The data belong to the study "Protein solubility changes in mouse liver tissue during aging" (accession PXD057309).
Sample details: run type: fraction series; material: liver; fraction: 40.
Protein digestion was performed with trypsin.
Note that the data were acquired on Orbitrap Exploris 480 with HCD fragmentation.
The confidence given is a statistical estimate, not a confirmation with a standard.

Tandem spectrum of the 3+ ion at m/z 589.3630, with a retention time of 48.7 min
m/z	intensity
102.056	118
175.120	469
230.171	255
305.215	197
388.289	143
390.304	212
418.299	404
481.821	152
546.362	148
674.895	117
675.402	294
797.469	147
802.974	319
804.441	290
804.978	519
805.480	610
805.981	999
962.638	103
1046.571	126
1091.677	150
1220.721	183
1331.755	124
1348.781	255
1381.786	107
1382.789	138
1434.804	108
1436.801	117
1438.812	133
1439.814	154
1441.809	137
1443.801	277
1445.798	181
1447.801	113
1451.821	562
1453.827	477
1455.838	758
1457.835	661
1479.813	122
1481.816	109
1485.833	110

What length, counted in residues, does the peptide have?
Length: 9 residues.

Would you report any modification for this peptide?
Affirmative: a TMTpro tag on the N-terminus and a TMTpro tag on K7.

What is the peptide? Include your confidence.
[TMTpro]-IQEELEK[TMTpro]LR
Posterior probability: 0.99

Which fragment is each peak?
175.120 y1
418.299 b1
675.402 b3
804.441 b4
1348.781 y8
390.304 a1
305.215 cleaved tag
1220.721 y7
481.821 y5^2
1091.677 y6
546.362 b2
1046.571 b6
1331.755 y8-17
102.056 imm E
674.895 y8^2
962.638 y5

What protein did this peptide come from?
Ribosome-binding protein 1 (Rrbp1, Q99PL5), residues 1520 to 1528.